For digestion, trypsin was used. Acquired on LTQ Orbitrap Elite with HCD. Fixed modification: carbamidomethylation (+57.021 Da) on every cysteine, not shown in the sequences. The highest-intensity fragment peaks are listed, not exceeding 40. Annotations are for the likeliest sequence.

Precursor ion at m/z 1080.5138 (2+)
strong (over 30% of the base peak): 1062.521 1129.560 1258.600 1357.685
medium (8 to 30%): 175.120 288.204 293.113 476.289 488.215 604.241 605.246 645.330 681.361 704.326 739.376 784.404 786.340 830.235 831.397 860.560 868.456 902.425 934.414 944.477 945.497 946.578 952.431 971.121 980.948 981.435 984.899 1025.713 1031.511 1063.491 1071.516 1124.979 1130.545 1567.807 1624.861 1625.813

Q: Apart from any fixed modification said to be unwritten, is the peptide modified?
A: No, none to report.

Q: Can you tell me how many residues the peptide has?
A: Number of residues: 19.

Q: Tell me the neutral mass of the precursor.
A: The calculation (m/z − 1.00728) × 2 returns 2159.013 Da.

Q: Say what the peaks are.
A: y1 175.12, y2 288.20, y5 645.33, y7 831.40, y8 944.48, y10 1129.56, y11 1258.60, y12 1357.69, y14 1567.81, y14++ 784.40, b2 293.11, b8 902.43, b7-NH3 786.34, p-H2O++ 1071.52

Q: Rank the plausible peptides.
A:
1. YEDQGPLVEGQLGENNELR - almost certain

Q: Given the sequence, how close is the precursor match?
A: That is an error of 0.0 ppm, since the calculated m/z is 1080.5138.

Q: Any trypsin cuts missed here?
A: None.

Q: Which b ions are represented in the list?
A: b2 and b8.

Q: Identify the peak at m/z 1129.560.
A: Assignment for m/z 1129.560: y10, i.e. the last 10 residues (GQLGENNELR), charge 1+.